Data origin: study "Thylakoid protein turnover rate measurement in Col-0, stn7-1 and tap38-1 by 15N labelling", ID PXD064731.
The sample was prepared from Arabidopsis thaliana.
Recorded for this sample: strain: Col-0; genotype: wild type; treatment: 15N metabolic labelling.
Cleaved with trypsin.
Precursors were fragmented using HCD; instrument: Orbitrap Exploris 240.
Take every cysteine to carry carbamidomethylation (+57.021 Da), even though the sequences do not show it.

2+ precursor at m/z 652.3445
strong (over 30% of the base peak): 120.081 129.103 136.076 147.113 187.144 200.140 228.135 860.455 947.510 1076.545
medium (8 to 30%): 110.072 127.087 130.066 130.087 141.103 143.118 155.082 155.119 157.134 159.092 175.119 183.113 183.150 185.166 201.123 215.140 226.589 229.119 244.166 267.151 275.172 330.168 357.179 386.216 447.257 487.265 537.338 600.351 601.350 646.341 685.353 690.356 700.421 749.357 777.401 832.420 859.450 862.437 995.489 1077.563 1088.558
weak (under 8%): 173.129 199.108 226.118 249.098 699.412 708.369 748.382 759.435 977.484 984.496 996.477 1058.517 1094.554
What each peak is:
mz,ion
147.113,y1 +K
275.172,y3 +GA
646.341,y6 +EEL
759.435,y7 +I
947.510,y9 +ST
1076.545,y10 +E
228.135,b2 +NL
357.179,b3 +E
129.103,y1-H2O
130.087,y1-NH3
201.123,y2-NH3
200.140,a2
330.168,int LES
Match: NLESTIEELGAK
Reliability: high, 99%
Molecular formula: C55H94N14O22
Monoisotopic mass: 1302.6667 Da
Mass error: +5.9 ppm
Intensity explained: 30%
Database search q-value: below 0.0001
Residues the ladder does not order: N1-L2, S4-T5, E7-L9, G10-A11